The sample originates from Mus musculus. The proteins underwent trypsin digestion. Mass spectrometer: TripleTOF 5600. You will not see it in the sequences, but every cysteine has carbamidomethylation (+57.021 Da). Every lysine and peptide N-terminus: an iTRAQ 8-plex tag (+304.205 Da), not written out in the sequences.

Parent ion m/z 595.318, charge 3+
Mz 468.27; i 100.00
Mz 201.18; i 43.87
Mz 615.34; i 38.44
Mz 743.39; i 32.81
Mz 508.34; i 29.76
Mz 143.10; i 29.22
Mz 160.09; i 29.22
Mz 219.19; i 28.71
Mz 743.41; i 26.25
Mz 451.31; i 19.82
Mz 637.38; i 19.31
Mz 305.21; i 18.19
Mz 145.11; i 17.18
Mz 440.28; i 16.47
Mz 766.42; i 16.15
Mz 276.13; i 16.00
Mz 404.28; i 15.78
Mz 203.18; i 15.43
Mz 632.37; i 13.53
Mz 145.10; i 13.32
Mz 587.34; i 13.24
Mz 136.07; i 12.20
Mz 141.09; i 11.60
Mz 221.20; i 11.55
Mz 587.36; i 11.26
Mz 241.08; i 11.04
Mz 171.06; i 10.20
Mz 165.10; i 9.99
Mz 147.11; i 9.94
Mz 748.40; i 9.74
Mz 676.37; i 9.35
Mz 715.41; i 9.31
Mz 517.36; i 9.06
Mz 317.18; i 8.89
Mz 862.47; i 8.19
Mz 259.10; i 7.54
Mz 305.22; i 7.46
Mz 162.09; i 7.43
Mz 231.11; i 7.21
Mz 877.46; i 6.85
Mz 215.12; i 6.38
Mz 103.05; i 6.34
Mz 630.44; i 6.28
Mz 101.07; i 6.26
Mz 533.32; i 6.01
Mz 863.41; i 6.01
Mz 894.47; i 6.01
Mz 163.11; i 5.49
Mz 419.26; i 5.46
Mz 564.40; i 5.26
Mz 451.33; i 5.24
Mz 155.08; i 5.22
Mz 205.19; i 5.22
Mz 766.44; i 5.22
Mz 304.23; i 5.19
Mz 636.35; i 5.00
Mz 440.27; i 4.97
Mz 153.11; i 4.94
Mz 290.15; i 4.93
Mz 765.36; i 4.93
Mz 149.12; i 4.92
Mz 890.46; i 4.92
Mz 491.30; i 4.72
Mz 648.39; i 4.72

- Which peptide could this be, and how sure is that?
    YFQFQEEGK - secure, 99%

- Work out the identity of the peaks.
  468.27 -> b1; 615.34 -> b2; 508.34 -> y2; 743.41 -> b3; 451.31 -> y1; 637.38 -> y3; 305.21 -> cleaved tag; 440.28 -> a1; 766.42 -> y4; 136.07 -> immonium Y; 587.36 -> a2; 748.40 -> y4-H2O; 715.41 -> a3; 862.47 -> a4; 877.46 -> y5-NH3; 101.07 -> immonium Q; 894.47 -> y5; 890.46 -> b4

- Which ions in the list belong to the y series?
  y1, y2, y3, y4 and y5.